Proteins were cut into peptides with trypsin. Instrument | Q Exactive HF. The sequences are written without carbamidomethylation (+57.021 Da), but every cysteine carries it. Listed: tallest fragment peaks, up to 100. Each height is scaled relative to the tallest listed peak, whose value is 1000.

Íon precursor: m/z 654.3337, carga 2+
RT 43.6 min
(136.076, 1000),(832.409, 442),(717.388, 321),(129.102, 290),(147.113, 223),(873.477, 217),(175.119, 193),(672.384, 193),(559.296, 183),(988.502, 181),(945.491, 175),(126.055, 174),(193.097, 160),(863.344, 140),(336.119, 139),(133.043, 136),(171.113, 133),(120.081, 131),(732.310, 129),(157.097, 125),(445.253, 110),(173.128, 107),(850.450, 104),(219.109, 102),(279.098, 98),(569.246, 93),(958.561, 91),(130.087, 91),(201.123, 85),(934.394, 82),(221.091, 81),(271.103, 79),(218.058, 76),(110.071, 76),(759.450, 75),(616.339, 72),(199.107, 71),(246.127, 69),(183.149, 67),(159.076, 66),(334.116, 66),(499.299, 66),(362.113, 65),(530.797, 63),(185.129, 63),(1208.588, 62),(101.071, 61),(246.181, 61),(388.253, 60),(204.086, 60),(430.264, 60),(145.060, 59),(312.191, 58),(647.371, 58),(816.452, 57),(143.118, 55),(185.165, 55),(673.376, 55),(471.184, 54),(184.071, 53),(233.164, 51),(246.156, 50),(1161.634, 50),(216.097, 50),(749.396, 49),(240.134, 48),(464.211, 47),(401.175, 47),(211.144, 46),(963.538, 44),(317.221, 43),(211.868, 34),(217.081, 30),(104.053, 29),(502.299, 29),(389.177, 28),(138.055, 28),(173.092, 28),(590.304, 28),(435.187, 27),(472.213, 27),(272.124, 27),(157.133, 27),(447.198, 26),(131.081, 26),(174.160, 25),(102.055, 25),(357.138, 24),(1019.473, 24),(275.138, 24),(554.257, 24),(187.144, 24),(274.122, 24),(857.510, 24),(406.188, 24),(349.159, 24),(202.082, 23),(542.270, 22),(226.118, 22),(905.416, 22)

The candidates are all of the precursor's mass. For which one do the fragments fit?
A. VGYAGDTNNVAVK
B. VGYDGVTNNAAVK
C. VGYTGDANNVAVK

Candidate B: VGYDGVTNNAAVK.

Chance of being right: 99%
Fragment ions:
mz,ion
129.102,a2
130.087,y1-NH3
136.076,imm(Y)
147.113,y1
157.097,b2
246.181,y2
272.124,internal DGV
317.221,y3
336.119,internal GYD
388.253,y4
401.175,internal TNNA
435.187,b4
502.299,y5
616.339,y6
717.388,y7
816.452,y8
873.477,y9
988.502,y10
1208.588,y12